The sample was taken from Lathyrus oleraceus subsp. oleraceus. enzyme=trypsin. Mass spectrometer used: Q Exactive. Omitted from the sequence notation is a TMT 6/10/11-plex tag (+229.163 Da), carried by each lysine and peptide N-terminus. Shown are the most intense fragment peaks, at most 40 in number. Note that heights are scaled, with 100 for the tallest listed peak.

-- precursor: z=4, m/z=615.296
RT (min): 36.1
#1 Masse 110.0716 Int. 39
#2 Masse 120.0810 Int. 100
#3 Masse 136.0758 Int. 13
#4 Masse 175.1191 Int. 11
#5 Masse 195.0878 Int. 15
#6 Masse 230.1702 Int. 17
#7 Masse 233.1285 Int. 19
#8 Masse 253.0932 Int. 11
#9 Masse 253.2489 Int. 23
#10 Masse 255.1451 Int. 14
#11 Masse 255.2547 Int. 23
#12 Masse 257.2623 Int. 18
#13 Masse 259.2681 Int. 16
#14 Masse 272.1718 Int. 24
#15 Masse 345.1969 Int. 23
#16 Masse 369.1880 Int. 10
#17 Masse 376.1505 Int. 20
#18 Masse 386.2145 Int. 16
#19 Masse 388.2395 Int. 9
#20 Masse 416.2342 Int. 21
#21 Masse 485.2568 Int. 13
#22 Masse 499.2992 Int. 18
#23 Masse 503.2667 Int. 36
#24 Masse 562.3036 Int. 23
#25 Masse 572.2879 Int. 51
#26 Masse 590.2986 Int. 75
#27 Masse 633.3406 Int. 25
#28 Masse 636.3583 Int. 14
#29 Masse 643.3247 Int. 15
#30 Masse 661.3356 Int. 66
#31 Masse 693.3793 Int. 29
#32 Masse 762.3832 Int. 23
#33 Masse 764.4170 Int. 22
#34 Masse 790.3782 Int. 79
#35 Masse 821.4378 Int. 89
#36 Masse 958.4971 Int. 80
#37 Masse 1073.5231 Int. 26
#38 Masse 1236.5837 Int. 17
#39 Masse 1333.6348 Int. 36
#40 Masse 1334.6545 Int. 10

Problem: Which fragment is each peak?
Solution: 175.1191 [y1], 272.1718 [y2], 386.2145 [y3], 499.2992 [y4], 636.3583 [y5], 693.3793 [y6], 764.4170 [y7], 821.4378 [y8], 958.4971 [y9], 1073.5231 [y10], 1236.5837 [y11], 1333.6348 [y12], 345.1969 [b1], 416.2342 [b2], 503.2667 [b3], 590.2986 [b4], 661.3356 [b5], 790.3782 [b6], 255.1451 [y2-NH3], 369.1880 [y3-NH3], 485.2568 [b3-H2O], 572.2879 [b4-H2O], 643.3247 [b5-H2O], 388.2395 [a2], 562.3036 [a4], 633.3406 [a5], 762.3832 [a6], 195.0878 [int(HG)], 253.0932 [int(DH)], 376.1505 [int(PYD)], 110.0716 [Imm-H], 120.0810 [Imm-F], 136.0758 [Imm-Y], 230.1702 [tag ion]

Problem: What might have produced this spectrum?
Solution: DASSAEFSTPYDHGAGHINPR [99%]

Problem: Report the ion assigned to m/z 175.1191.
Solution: m/z 175.1191 is y1: the last residue (R), charge 1+.

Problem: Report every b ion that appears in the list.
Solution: b1, b2, b3, b4, b5 and b6.

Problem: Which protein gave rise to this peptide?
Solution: Subtilisin-like protease SBT1.3 (KIW84_065493, A0A9D5AAG4, Pisum sativum), residues 610 to 630.

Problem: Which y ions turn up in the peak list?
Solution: y1, y2, y3, y4, y5, y6, y7, y8, y9, y10, y11 and y12.